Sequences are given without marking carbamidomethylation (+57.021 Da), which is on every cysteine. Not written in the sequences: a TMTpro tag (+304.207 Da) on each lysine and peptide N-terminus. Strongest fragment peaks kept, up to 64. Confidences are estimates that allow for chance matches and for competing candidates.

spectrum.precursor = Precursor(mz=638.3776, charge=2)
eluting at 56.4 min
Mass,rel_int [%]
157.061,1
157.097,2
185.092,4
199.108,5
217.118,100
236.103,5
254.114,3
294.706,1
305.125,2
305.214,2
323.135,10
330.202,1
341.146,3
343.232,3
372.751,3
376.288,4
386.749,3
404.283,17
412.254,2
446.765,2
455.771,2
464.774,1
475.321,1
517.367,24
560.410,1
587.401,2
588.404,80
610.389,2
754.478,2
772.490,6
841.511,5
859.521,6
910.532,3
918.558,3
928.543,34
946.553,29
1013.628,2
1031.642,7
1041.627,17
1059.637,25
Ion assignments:
217.118 → y2+ +PT
330.202 → y3+ +L
404.283 → b1+ +V
517.367 → b2+ +I
588.404 → b3+ +A
772.490 → b5+ +PS
859.521 → b6+ +S
946.553 → b7+ +S
1059.637 → b8+ +L
199.108 → y2-H2O+
754.478 → b5-H2O+
841.511 → b6-H2O+
928.543 → b7-H2O+
1041.627 → b8-H2O+
376.288 → a1+
560.410 → a3+
918.558 → a7+
1031.642 → a8+
157.097 → PS-CO internal
185.092 → PS internal
305.214 → whole tag
Peptide call: VIAPSSSLPT
Assignment confidence: 0.99
Could also be: none found
Mods: only the fixed ones | Molecular formula: C51[13C]7H99N11[15N]2O18 | Monoisotopic mass: 1274.7407 Da | Mass error: -0.0 ppm | Backbone bonds with an ion: 7 of 9 | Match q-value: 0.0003 | From protein: Desmoglein-1 (DSG1, Q02413) | Residues: 898-907 | Species: Homo sapiens | Observed mass: 1274.741 Da | Cleavage: one end was not made by the enzyme

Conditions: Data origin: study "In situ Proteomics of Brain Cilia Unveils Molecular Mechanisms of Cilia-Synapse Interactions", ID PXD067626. The biological source of the sample is Mus musculus. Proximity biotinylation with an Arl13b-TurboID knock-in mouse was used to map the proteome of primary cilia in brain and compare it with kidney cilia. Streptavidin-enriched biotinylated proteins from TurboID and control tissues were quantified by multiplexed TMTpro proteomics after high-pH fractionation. Conditions of this sample: extract: streptavidin-enriched biotinylated proteins; fraction: fraction 6. The peptides come from proteins digested with trypsin. Fragmentation was done with HCD.